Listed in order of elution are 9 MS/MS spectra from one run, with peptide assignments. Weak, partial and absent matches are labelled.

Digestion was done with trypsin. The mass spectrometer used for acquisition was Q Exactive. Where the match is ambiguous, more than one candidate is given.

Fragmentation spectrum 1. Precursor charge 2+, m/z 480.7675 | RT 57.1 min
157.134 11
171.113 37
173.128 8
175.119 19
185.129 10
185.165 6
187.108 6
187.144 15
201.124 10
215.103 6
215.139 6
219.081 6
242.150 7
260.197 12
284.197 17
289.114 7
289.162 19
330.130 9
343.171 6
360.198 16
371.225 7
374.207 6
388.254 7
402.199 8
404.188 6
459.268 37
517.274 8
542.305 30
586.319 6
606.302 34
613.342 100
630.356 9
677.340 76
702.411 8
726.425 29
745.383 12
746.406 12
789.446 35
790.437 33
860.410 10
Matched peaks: y1 = 175.119 | y3 = 360.198 | y4 = 459.268 | y6 = 677.340 | b2 = 171.113 | b3 = 284.197 | b4 = 371.225 | y3-NH3 = 343.171
Leading candidate: GLISMVNAR (probable, 90%)
Modifications: none | Precursor mass error: -1.9 ppm | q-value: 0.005 | Order not fixed by the main ion series: G1-L2, N7-A8

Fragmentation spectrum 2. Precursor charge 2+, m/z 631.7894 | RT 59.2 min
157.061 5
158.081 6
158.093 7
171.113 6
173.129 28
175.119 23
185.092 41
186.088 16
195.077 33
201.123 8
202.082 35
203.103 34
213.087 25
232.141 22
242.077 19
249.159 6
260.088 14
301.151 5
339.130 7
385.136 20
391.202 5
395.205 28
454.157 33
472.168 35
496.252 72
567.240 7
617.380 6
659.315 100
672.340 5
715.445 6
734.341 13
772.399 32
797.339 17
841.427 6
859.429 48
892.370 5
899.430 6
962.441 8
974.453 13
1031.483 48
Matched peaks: -
Leading candidate: not identified

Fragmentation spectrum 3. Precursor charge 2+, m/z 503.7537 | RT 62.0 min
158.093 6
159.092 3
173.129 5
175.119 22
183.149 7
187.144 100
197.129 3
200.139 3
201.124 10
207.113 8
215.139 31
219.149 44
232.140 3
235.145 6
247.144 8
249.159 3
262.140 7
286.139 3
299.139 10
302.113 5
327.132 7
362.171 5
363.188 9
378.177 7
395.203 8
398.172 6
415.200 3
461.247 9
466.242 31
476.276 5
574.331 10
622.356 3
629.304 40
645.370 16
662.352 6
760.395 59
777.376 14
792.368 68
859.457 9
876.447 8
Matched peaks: y1 = 175.119 | y2 = 232.140 | y3 = 395.203 | y4 = 466.242 | y5 = 629.304 | y6 = 792.368 | b2 = 215.139 | y1-NH3 = 158.093 | y3-NH3 = 378.177 | b2-H2O = 197.129 | a2 = 187.144 | internal-YY-CO = 299.139 | internal-YY = 327.132 | internal-YYA = 398.172
Leading candidate: TLYYAYGR (secure, 98%)
Modifications: none | Precursor mass error: +0.9 ppm | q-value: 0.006 | Order not fixed by the main ion series: T1-L2

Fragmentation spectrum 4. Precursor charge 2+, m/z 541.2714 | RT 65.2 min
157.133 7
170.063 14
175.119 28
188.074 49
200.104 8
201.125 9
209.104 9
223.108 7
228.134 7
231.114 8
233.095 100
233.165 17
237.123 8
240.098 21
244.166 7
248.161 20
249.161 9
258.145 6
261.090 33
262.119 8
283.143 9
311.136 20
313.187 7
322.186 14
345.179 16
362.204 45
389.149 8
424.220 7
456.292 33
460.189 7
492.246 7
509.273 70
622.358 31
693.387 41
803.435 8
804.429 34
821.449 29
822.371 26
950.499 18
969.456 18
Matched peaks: -
Leading candidate: no reliable match

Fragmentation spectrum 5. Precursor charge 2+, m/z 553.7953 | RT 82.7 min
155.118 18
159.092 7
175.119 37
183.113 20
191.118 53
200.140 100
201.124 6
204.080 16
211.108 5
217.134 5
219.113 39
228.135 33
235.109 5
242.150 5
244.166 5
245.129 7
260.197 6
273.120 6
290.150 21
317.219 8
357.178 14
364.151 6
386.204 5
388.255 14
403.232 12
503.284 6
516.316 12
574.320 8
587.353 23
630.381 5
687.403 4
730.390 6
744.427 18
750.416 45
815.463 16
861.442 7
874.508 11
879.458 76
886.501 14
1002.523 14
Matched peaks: y1 = 175.119 | y2 = 290.150 | y3 = 403.232 | y4 = 516.316 | y5 = 587.353 | y6 = 750.416 | y7 = 879.458 | b2 = 228.135 | b3 = 357.178 | y2-NH3 = 273.120 | y3-NH3 = 386.204 | y7-H2O = 861.442 | b2-NH3 = 211.108 | a2 = 200.140 | internal-YA = 235.109 | internal-EYA = 364.151
Leading candidate: NIEYAIIDR (secure, 98%)
Modifications: none | Precursor mass error: -0.7 ppm | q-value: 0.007 | Order not fixed by the main ion series: N1-I2

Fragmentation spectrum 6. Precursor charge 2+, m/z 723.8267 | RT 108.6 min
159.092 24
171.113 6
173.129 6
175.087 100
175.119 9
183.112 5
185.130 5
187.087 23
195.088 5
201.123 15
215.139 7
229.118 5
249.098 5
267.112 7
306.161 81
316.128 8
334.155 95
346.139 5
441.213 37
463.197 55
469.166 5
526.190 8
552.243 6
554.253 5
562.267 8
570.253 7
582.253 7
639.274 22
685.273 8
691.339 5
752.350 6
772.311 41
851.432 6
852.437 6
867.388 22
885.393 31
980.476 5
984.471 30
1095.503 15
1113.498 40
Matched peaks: -
Leading candidate: no reliable match

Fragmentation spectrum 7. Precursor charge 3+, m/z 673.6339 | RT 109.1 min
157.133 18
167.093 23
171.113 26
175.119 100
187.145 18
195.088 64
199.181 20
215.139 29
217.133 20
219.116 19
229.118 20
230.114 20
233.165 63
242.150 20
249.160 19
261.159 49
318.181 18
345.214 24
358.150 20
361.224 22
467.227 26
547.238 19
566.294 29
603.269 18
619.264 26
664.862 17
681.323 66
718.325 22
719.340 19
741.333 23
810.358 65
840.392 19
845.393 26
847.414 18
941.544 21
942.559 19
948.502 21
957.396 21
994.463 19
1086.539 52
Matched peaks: -
Leading candidate: not identified

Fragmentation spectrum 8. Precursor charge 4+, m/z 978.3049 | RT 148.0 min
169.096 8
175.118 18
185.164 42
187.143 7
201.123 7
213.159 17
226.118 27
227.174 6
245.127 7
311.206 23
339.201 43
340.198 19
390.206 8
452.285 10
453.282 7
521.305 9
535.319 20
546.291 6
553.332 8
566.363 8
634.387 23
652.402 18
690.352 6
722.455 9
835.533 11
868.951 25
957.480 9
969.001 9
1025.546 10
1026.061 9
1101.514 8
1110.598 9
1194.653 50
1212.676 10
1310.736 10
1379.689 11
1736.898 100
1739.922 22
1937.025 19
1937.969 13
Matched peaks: y1 = 175.118 | y11 = 1379.689 | y11²⁺ = 690.352 | y14 = 1736.898 | y14²⁺ = 868.951 | y16 = 1937.025 | y16²⁺ = 969.001 | y17²⁺ = 1025.546 | y19²⁺ = 1110.598 | y21²⁺ = 1194.653 | b2 = 213.159 | b8 = 835.533 | b5-NH3 = 535.319 | a2 = 185.164 | internal-PA = 169.096 | internal-LS = 201.123 | internal-PAG = 226.118 | internal-LL = 227.174 | internal-PF = 245.127 | internal-AAVP = 339.201 | internal-PNK = 340.198 | internal-PAGLI = 452.285 | internal-IPNK = 453.282 | internal-PAGLIT = 553.332 | internal-PNKLL = 566.363
Leading candidate: VIPNKLLGVLSM[Oxidation]AAVPAGLITVPFIESINKFQNPFR (probable, 90%)
Modifications: oxidation on M12 | Precursor mass error: -1.3 ppm | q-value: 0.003 | Order not fixed by the main ion series: V1-I2, P3-G8, V9-V15, P16-A17, G18-L19, T21-V22, P23-I25, E26-F35

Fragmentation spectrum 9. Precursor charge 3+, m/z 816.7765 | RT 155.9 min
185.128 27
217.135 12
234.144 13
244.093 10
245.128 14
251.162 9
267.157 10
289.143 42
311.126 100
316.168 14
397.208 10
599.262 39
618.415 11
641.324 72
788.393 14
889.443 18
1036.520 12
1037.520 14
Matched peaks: -
Leading candidate: not identified